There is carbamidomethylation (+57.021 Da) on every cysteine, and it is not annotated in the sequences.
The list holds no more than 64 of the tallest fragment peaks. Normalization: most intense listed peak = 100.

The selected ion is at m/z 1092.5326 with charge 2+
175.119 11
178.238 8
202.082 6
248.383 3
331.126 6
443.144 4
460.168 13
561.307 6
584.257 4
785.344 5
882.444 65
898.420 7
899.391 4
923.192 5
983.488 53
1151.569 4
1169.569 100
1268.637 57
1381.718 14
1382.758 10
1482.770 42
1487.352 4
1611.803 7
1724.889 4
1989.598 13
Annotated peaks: y1 +R = 175.119 | y5 = 561.307 | y8 +PSH = 882.444 | y9 +T = 983.488 | y10 +W = 1169.569 | y11 +V = 1268.637 | y12 +L = 1381.718 | y13 +T = 1482.770 | y14 +E = 1611.803 | y15 +L = 1724.889 | b2 +NS = 202.082 | b3 +E = 331.126 | b4 +E = 460.168 | y10-18 = 1151.569 | b4-17 = 443.144 | b7-18 = 785.344 | b8-18 = 898.420 | b8-17 = 899.391
ID: NSEELETLVWTPSHGLTDR (confidence 99%)
Formula: C94H146N26O34
Monoisotopic mass: 2183.0495 Da
Precursor mass error: +0.5 ppm
Bond coverage: 12 of 18
Observed mass: 2183.051 Da

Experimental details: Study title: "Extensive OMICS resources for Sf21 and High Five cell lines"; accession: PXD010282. Organisms in this study: Spodoptera frugiperda and Trichoplusia ni. Recorded for this sample: strain: High Five; material: cells; extract: tryptic peptides, high pH reversed-phase prefractionated; method: MaxQuant Andromeda peak list, HCD FTMS. Proteolysis was carried out with trypsin. Charge deconvolution was applied to those fragments whose charge was readable.